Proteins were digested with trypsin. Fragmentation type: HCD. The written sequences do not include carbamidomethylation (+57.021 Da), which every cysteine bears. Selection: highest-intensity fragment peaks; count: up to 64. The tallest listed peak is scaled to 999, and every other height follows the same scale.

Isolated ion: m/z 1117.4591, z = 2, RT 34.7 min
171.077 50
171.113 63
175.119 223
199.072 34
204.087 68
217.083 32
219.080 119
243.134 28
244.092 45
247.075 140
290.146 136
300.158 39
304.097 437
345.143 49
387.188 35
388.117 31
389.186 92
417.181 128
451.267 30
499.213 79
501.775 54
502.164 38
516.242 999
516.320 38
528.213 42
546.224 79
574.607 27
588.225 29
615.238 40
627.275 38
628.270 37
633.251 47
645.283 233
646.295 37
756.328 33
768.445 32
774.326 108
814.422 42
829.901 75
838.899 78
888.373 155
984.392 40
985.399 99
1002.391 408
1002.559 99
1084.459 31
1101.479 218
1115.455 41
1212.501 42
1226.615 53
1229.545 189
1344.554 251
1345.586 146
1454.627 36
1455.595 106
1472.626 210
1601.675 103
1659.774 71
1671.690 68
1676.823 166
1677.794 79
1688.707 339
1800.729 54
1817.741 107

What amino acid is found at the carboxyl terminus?
R (arginine).

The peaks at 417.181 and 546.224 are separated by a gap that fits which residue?
With a residue mass of 129.043, glutamate (E) matches the gap of 129.043.

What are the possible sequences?
DMGLESEQDQVNNEEPEDR
Probability: 0.99

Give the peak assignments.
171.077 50 unknown
171.113 63 GL internal
175.119 223 y1
199.072 34 ES-H2O internal
204.087 68 unknown
217.083 32 ES internal
219.080 119 a2
243.134 28 LE internal
244.092 45 QD internal
247.075 140 b2
290.146 136 y2
300.158 39 GLE internal
304.097 437 b3
345.143 49 SEQ internal
387.188 35 GLES internal
388.117 31 unknown
389.186 92 a4
417.181 128 b4
451.267 30 unknown
499.213 79 y4-NH3
501.775 54 unknown
502.164 38 unknown
516.242 999 y4
516.320 38 unknown
528.213 42 b5-H2O
546.224 79 b5
574.607 27 unknown
588.225 29 unknown
615.238 40 unknown
627.275 38 y5-H2O
628.270 37 unknown
633.251 47 b6
645.283 233 y5
646.295 37 unknown
756.328 33 unknown
768.445 32 unknown
774.326 108 y6
814.422 42 unknown
829.901 75 unknown
838.899 78 unknown
888.373 155 y7
984.392 40 unknown
985.399 99 unknown
1002.391 408 unknown
1002.559 99 unknown
1084.459 31 y9-NH3
1101.479 218 y9
1115.455 41 unknown
1212.501 42 unknown
1226.615 53 unknown
1229.545 189 y10
1344.554 251 unknown
1345.586 146 unknown
1454.627 36 y12-H2O
1455.595 106 y12-NH3
1472.626 210 y12
1601.675 103 y13
1659.774 71 unknown
1671.690 68 unknown
1676.823 166 unknown
1677.794 79 unknown
1688.707 339 y14
1800.729 54 y15-NH3
1817.741 107 y15

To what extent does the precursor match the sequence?
Since the calculated m/z is 1117.4611, the error works out to -1.8 ppm.

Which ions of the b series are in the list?
b2, b3, b4, b5 and b6.

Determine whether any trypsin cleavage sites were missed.
Missed sites: 0.